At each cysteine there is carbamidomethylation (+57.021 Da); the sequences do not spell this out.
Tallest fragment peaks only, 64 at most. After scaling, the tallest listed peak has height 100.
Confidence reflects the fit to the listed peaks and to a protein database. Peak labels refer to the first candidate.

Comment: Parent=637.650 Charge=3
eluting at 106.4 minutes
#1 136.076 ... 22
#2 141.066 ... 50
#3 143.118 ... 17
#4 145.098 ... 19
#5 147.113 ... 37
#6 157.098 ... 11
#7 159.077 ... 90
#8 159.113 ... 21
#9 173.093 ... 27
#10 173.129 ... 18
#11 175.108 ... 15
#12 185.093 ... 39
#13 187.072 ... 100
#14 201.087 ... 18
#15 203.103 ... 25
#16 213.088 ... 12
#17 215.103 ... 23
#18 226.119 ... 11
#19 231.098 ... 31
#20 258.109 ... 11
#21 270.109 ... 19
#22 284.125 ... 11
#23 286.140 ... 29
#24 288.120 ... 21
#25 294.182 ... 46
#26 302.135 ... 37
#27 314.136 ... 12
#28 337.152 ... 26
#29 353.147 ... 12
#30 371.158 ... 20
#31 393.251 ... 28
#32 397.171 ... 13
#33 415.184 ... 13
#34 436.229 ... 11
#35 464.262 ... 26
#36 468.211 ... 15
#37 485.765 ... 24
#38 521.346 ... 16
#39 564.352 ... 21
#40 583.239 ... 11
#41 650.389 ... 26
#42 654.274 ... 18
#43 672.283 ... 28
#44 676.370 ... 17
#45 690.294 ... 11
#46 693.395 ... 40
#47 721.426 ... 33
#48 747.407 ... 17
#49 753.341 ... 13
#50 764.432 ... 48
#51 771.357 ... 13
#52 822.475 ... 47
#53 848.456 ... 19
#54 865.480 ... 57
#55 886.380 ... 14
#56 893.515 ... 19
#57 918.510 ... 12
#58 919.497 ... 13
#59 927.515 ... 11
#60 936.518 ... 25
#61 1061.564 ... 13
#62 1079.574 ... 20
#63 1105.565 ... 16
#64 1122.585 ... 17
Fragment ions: 147.113 [y1], 294.182 [y2], 393.251 [y3], 564.352 [y4], 693.395 [y5], 764.432 [y6], 865.480 [y7], 936.518 [y8], 1122.585 [y10], 187.072 [b2], 288.120 [b3], 690.294 [b7], 676.370 [y5-17], 747.407 [y6-17], 848.456 [y7-17], 918.510 [y8-18], 919.497 [y8-17], 1105.565 [y10-17], 270.109 [b3-18], 371.158 [b4-18], 672.283 [b7-18], 771.357 [b8-18], 886.380 [b9-18], 159.077 [a2], 145.098 [internal AT-28], 173.093 [internal AT], 175.108 [internal TT-28], 185.093 [internal TT-18], 201.087 [internal EA], 203.103 [internal TT], 213.088 [internal ET-18], 215.103 [internal VD], 231.098 [internal ET], 258.109 [internal DAA], 284.125 [internal TEA-18], 286.140 [internal AVD], 302.135 [internal TEA], 415.184 [internal EAVD]
Likeliest peptide: GETTTEAVDAATAEK(+43.01)VFK
Probability: 90%
Chemical formula: C81H131N21O32 | Calculated monoisotopic mass: 1909.9269 Da | Matched intensity: 67% | Protein match: Immunoglobulin G-binding protein G (spg, P06654) | Precursor neutral mass: 1909.928 Da | Order not shown by the fragments: G1-E2, T4-A7, D9-A10

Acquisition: Enzyme: trypsin. Acquired on Q Exactive HF with HCD.